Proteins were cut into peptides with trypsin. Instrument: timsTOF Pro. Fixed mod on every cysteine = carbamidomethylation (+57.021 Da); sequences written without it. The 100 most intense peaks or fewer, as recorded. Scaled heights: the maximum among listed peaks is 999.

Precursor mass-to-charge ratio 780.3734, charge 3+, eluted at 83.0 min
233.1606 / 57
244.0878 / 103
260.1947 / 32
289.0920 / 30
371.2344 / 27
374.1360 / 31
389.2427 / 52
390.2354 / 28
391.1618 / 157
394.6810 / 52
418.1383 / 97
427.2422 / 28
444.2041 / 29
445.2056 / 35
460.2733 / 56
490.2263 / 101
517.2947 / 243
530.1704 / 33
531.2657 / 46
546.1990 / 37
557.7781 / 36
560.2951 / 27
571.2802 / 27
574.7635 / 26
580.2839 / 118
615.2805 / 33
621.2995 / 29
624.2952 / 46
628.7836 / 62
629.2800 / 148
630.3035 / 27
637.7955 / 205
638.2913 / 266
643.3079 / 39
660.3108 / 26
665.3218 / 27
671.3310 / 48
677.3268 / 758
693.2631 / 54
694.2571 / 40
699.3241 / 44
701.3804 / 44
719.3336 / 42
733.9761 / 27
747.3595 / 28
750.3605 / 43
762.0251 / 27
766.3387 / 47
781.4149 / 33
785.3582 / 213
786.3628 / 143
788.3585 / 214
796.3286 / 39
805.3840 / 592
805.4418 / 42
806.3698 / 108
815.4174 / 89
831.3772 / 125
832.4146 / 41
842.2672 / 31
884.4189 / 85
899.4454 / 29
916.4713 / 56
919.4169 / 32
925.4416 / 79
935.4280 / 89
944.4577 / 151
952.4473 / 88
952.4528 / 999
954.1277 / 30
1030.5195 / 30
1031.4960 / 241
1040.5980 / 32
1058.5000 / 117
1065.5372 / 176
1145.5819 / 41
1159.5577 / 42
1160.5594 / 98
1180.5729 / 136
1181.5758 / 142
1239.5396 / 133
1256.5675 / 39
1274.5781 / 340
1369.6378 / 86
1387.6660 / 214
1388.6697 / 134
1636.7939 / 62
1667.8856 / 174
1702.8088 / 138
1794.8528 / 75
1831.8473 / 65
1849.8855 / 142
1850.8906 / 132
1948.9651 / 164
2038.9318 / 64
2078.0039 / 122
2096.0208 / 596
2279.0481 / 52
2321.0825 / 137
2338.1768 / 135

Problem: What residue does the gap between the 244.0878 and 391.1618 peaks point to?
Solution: The two peaks differ by 147.0740; this matches phenylalanine (F), residue mass 147.0684.

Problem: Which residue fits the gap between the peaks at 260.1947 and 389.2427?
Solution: Subtraction gives 129.0480, which matches the residue mass of glutamate (E) (129.0426).

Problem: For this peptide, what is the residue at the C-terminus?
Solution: Lysine, K.

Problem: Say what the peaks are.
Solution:
260.19 y2
389.24 y3
460.27 y4
517.29 y5
677.33 y6
805.38 y7
952.45 y8
1065.54 y9
1180.57 y10
1702.81 y15
1849.89 y16
925.44 y16(2+)
1948.97 y17
2096.02 y18
244.09 b2
391.16 b3
490.23 b4
831.38 b7
944.46 b8
1058.50 b9
1159.56 b10
580.28 b10(2+)
1274.58 b11
637.80 b11(2+)
1387.67 b12
371.23 y3-18
660.31 y6-17
788.36 y7-17
394.68 y7-17(2+)
935.43 y8-17
1831.85 y16-18
2078.00 y18-18
374.14 b3-17
571.28 b10-18(2+)
1256.57 b11-18
628.78 b11-18(2+)
629.28 b11-17(2+)
1369.64 b12-18
916.47 a8
418.14 int CGAE
444.20 int INTD
638.29 b11(2+) iso1
1181.58 y10 iso1
1388.67 b12 iso1
1850.89 y16 iso1

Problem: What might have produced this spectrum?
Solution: DQFVFHGINTDIFQCGAELK
Certainty: very strong

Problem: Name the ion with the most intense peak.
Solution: What appears at m/z 952.4528 is y8, namely the last 8 residues (FQCGAELK), charge 1+.